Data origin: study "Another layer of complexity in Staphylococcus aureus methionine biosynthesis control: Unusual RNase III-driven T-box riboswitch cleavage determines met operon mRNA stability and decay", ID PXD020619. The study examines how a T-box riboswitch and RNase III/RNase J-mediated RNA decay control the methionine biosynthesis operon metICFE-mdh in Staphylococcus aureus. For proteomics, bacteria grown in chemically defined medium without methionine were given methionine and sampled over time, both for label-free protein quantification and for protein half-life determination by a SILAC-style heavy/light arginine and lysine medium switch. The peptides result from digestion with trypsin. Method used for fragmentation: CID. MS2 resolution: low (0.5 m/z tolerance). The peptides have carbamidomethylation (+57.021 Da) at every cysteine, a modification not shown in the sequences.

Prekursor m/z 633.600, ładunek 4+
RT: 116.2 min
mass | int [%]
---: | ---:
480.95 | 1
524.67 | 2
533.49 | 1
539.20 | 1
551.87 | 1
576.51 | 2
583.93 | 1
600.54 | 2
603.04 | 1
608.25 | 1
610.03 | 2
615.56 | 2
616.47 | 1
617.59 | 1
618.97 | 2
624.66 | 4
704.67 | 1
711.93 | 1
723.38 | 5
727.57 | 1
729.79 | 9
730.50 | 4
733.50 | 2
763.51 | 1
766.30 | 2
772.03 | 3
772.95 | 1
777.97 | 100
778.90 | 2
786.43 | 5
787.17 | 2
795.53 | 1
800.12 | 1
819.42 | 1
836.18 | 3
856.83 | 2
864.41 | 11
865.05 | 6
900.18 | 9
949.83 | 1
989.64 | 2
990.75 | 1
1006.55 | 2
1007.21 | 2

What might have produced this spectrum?
* TVYGVNVAGVLWGIQAAHEQFK(+8.01)K(+8.01)	0.99

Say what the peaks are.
{"y12(2+)": 729.79, "y14(2+)": 836.18, "y15(2+)": 864.41, "y16(2+)": 900.18, "y21(3+)": 777.97}

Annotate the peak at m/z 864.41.
The ion at m/z 864.41 is y15(2+), corresponding to the last 15 residues (GVLWGIQAAHEQFKK), charge 2+.